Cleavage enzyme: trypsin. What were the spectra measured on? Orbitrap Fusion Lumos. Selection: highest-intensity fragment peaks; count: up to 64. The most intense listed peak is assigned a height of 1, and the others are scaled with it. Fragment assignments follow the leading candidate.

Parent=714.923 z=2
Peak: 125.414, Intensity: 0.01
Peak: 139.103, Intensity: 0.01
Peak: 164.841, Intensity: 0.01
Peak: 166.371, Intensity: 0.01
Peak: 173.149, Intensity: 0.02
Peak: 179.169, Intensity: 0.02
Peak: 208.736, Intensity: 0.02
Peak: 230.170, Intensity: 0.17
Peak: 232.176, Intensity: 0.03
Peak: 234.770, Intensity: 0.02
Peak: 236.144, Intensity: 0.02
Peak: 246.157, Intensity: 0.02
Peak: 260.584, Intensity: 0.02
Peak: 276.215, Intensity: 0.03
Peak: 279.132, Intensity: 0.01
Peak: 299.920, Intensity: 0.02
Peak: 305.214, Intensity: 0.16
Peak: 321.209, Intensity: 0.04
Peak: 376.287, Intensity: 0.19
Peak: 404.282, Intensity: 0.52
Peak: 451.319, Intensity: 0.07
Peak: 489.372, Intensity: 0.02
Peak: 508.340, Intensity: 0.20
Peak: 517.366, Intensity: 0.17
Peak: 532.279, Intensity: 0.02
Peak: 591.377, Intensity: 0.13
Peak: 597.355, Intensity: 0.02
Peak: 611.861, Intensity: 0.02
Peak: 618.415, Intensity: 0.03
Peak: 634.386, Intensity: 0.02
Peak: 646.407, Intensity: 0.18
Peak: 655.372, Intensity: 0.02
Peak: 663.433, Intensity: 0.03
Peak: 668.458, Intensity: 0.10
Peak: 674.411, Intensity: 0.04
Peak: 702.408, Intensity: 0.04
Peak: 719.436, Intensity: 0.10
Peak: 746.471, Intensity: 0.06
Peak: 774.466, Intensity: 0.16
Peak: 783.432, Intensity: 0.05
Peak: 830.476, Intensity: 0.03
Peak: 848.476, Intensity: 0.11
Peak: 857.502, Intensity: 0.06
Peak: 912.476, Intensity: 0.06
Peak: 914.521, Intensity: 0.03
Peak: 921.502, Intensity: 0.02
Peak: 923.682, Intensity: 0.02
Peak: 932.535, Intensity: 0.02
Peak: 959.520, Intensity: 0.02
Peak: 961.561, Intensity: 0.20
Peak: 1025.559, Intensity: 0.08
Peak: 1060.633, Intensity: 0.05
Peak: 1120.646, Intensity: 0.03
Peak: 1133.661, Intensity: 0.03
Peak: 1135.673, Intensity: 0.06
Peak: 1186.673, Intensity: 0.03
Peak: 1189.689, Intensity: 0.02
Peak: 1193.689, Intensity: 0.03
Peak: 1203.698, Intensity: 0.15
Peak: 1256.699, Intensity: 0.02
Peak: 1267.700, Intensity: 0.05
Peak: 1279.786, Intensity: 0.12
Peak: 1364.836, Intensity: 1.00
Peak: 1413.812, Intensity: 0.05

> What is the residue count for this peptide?
It contains 7 residues.

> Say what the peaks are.
- y1 +K[+304.2071], 451.319
- y2 +G, 508.340
- y3 +M[+15.9949], 655.372
- y4 +Q, 783.432
- y5 +E, 912.476
- y6 +I, 1025.559
- b1 +[+304.2071]-V, 404.282
- b2 +I, 517.366
- b3 +E, 646.407
- b4 +Q, 774.466
- b5 +M[+15.9949], 921.502
- y3-CH4SO, 591.377
- y4-CH4SO, 719.436
- y5-CH4SO, 848.476
- y6-CH4SO, 961.561
- b5-CH4SO, 857.502
- b6-CH4SO, 914.521
- a1, 376.287
- a2, 489.372
- a3, 618.415
- a4, 746.471
- tag ion, 305.214

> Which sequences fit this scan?
[+304.2071]-VIEQM[+15.9949]GK[+304.2071]
Est. probability: 99%